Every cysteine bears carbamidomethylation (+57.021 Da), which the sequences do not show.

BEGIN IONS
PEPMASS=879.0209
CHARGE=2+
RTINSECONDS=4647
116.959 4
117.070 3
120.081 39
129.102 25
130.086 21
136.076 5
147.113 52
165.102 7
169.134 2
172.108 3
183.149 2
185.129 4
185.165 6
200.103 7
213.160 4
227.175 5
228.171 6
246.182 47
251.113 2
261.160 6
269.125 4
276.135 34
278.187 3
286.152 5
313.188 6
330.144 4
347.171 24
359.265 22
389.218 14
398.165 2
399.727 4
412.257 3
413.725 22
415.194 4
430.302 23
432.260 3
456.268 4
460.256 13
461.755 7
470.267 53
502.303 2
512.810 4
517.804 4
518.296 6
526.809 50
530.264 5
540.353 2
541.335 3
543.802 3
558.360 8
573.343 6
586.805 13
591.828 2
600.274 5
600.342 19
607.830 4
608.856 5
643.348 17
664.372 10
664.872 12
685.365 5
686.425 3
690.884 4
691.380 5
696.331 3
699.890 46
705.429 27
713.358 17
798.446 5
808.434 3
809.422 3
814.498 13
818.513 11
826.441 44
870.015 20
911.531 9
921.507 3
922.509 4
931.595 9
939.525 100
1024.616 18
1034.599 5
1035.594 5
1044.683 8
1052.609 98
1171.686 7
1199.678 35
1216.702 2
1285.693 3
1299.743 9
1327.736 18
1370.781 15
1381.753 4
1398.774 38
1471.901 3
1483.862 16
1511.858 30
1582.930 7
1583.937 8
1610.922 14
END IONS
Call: EREANILLIFQALVK (confidence 99%)
Modified residues: none; Formula: C81H137N21O22; Theoretical neutral mass: 1756.0247 Da; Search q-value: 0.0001; Stretches of unproven order: A4-N5
Marked peaks:
  147.113 y1
  246.182 y2
  359.265 y3
  430.302 y4
  558.360 y5
  705.429 y6
  818.513 y7
  931.595 y8
  1044.683 y9
  1471.901 y13
  814.498 y14++
  286.152 b2
  415.194 b3
  600.274 b5
  713.358 b6
  826.441 b7
  413.725 b7++
  939.525 b8
  470.267 b8++
  1052.609 b9
  526.809 b9++
  1199.678 b10
  600.342 b10++
  1327.736 b11
  664.372 b11++
  1398.774 b12
  699.890 b12++
  1511.858 b13
  1610.922 b14
  129.102 y1-H2O
  130.086 y1-NH3
  228.171 y2-H2O
  541.335 y5-NH3
  269.125 b2-NH3
  398.165 b3-NH3
  696.331 b6-NH3
  808.434 b7-H2O
  809.422 b7-NH3
  921.507 b8-H2O
  461.755 b8-NH3++
  1034.599 b9-H2O
  517.804 b9-H2O++
  518.296 b9-NH3++
  591.828 b10-NH3++
  1381.753 b12-NH3
  690.884 b12-H2O++
  691.380 b12-NH3++
  685.365 a6
  798.446 a7
  911.531 a8
  1024.616 a9
  1171.686 a10
  1299.743 a11
  1370.781 a12
  1483.862 a13
  1582.930 a14
  870.015 p-H2O++
  172.108 int. QA-CO
  185.129 int. AL
  185.165 int. LV-CO
  200.103 int. QA
  213.160 int. LV
  227.175 int. IL
  261.160 int. IF
  276.135 int. FQ
  313.188 int. QAL
  347.171 int. FQA
  389.218 int. IFQ
  412.257 int. ANIL
  460.256 int. IFQA
  502.303 int. LIFQ
  120.081 immonium F
  664.872 b11++ M+1
  1035.594 b9-H2O M+1
  1583.937 a14 M+1

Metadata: Organism of origin: Dehalobacter restrictus. Digested with trypsin. Instrument used: Orbitrap Exploris 480. Fragmentation used: HCD.